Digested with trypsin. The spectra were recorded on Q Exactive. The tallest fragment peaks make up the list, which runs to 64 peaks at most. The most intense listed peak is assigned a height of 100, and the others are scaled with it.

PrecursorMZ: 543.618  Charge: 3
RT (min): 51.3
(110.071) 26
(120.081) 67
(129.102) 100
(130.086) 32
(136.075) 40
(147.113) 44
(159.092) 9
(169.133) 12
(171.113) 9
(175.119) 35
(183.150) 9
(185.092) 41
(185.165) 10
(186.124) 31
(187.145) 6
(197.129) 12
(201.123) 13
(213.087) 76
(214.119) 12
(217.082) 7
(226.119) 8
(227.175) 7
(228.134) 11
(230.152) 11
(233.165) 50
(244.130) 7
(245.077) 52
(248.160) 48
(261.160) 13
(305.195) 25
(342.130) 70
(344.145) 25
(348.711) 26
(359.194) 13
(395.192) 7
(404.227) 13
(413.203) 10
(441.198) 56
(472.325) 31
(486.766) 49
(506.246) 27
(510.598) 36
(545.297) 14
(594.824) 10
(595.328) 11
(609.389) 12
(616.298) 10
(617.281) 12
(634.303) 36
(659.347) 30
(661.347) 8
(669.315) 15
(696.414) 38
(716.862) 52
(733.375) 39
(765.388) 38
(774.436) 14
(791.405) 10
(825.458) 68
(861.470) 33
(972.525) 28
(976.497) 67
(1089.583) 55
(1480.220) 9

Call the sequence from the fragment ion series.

Charge 3+ and m/z 543.618 put the neutral mass of the precursor at 1627.832 Da.

y series, C-terminal end first, starting from the mass of water plus a proton (19.018):
y1 147.113: +128.095 = K
y2 248.160: +101.047 = T
y4 506.246: +258.086 = maybe E + E
y5 634.303: +128.057 = Q
y6 733.375: +99.072 = V
y7 861.470: +128.095 = K
y8 976.497: +115.027 = D
y9 1089.583: +113.086 = L/I
Intact peptide (MH+) less the final y ion: 539.26 = an open gap

We read the b series from the N-terminus, starting from a proton (1.007):
b2 197.129: +196.122 = a mass that would fit P + V
b4 441.198: +244.069 = a mass that would fit D + E, or M(+15.99) + P

Across the two ladders, b 441.198 to the complement of y 1089.583: 99.07 = V

These singly charged ions give only part of the sequence: [196.122 Da][244.069 Da]VLDKVQ[258.086 Da]TK. I and L are not distinguished.

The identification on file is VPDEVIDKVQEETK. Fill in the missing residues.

VP weighs 196.121, for the gap of 196.122.
DE weighs 244.070, for the gap of 244.069.
EE weighs 258.085, for the gap of 258.086.
Peptide mass: 1627.830 Da (calculated).

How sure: 99%
What each peak is: y1 = 147.113 | y2 = 248.160 | y4 = 506.246 | y5 = 634.303 | y6 = 733.375 | y7 = 861.470 | y8 = 976.497 | y9 = 1089.583 | y9 2+ = 545.297 | y10 2+ = 594.824 | y11 2+ = 659.347 | y12 2+ = 716.862 | y13 2+ = 765.388 | y13 3+ = 510.598 | b2 = 197.129 | b4 = 441.198 | y1-H2O = 129.102 | y1-NH3 = 130.086 | y2-H2O = 230.152 | y3-H2O = 359.194 | y5-H2O = 616.298 | y5-NH3 = 617.281 | a2 = 169.133 | a4 = 413.203 | internal PDE = 342.130 | internal DEV = 344.145 | y10 2+ M+1 = 595.328